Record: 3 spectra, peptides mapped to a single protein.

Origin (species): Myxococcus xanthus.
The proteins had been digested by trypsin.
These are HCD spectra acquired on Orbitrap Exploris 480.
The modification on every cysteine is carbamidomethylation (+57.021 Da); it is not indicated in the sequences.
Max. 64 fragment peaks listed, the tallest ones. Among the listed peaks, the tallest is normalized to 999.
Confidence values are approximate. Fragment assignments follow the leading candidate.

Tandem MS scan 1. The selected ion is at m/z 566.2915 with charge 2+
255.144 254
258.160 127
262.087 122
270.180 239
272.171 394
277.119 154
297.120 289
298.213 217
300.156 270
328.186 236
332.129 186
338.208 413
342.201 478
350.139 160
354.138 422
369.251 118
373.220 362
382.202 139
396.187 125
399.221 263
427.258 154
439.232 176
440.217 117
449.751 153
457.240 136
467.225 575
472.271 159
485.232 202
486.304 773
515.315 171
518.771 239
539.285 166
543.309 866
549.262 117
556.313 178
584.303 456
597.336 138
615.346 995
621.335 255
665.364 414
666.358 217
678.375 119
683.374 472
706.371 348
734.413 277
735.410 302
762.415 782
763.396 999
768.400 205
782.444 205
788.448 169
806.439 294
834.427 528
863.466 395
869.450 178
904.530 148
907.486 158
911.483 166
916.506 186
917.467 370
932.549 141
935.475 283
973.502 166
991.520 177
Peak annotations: y3 +EAM = 350.139, b5 = 485.232, b6 +V = 584.303, b7 +V = 683.374, b8 +V = 782.444, b9 +E = 911.483, y3-H2O = 332.129, b3-H2O = 297.120, b4-H2O = 354.138, b5-H2O = 467.225, b7-H2O = 665.364, a5 = 457.240, a6 = 556.313, internal-GLV = 270.180, internal-VVV = 298.213, internal-VEA = 300.156, internal-VVE = 328.186, internal-GLVV = 369.251, internal-VVEA = 399.221, internal-VVVE = 427.258
Ranking: {"EGQGLVVVEAM": "secure"}

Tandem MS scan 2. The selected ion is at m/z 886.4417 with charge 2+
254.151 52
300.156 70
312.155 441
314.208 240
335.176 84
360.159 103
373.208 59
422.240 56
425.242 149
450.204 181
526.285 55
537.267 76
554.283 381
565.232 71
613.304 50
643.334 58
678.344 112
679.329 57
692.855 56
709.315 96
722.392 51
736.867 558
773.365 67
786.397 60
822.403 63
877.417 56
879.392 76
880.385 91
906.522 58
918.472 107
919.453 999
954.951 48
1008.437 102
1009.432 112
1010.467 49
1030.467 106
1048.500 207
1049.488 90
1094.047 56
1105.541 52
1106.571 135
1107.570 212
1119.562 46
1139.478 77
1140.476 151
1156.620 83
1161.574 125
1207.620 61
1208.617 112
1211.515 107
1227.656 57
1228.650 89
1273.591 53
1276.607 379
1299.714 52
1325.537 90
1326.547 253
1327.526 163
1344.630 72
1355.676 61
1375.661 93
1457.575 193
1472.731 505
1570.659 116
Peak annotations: y3 +QFK = 422.240, y4 +D = 537.267, y6 +GN(deam) = 709.315, y7 +L = 822.403, y8 +P = 919.453, y9 +E = 1048.500, y10 +L = 1161.574, y11 +D = 1276.607, y13 +PV = 1472.731, y13 2+ = 736.867, y14 2+ +V = 786.397, b3 +EAV = 300.156, y12-H2O 2+ = 679.329, internal-PVD = 312.155, internal-PVDL = 425.242, internal-PVDLE = 554.283
Ranking: {"EAVPVDLEPLGN(deam)DQFK": "probable"}

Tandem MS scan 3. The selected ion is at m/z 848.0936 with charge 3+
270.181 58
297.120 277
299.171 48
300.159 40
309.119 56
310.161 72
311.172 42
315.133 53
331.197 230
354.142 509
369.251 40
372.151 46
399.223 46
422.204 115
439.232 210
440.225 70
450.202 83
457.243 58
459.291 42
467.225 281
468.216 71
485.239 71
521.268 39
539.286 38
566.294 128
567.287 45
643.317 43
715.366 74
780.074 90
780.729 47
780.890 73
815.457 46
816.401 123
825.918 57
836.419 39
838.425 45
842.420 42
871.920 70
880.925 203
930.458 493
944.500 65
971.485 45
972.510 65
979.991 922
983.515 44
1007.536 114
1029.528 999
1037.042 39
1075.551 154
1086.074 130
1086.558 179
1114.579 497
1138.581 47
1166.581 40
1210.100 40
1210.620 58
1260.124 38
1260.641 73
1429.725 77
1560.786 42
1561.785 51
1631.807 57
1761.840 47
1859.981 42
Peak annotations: y3 +SPK = 331.197, y4 +K = 459.291, y7 +NEL = 815.457, y8 +E = 944.500, y9 +M = 1075.551, y10 +K(bio) = 1429.725, y10 2+ = 715.366, y11 +M = 1560.786, y11 2+ = 780.890, y12 +A = 1631.807, y12 2+ = 816.401, y13 2+ +E = 880.925, y14 2+ +V = 930.458, y15 2+ +V = 979.991, y16 2+ +V = 1029.528, y17 2+ +L = 1086.074, y18 2+ +G = 1114.579, b3 +EGQ = 315.133, b4 +G = 372.151, b5 +L = 485.239, y7-H2O 2+ = 399.223, y13-H2O 2+ = 871.920, y15-NH3 2+ = 971.485, b3-H2O = 297.120, b4-H2O = 354.142, b5-H2O = 467.225, b5-NH3 = 468.216, b6-H2O = 566.294, b6-NH3 = 567.287, a5 = 457.243, precursor-NH3 3+ = 842.420, internal-GLV = 270.181, internal-QGL = 299.171, internal-VEA = 300.159, internal-GLVV = 369.251, y11 isotope = 1561.785
Ranking: {"EGQGLVVVEAMK(bio)MENELKSPK": "probable"}

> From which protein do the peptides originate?
Acetyl-CoA carboxylase biotin carboxyl carrier protein subunit (BHS09_05700, A0AAE6FWP3).

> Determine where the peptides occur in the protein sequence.
EAVPVDLEPLGNDQFK (12-27), EGQGLVVVEAM (124-134), EGQGLVVVEAMKMENELKSPK (124-144).

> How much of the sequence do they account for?
covered=37; length=169 residues; coverage=22%